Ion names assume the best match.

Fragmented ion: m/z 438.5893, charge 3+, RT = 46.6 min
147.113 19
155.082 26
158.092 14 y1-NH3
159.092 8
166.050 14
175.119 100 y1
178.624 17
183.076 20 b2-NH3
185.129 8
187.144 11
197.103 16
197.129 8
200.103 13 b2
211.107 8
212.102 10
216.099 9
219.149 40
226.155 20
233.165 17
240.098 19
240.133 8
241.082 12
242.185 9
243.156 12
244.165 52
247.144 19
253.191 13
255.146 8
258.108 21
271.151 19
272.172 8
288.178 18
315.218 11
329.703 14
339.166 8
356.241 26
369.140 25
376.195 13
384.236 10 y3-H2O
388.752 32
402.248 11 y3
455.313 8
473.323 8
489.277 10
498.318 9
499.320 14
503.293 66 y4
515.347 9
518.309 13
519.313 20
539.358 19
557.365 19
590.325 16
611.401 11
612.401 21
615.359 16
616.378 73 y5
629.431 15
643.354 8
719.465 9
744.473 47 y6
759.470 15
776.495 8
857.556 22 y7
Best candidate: AQEQLKITNLR
Match confidence: confident, 99%
Modified residues: none | Formula: C56H100N18O18 | Monoisotopic mass: 1312.7463 Da | Error: -0.2 ppm | Share of listed intensity explained: 31% | Bonds covered: 7 of 10 | Organism: Equus caballus | Order not fixed by the main ion series: A1-Q2, E3-Q4, N9-L10

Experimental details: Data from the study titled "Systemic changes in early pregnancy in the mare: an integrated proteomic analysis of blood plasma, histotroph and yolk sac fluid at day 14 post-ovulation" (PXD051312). The sample was obtained from Equus caballus. The protein sample was treated with trypsin for digestion. Fragment ions were generated by HCD.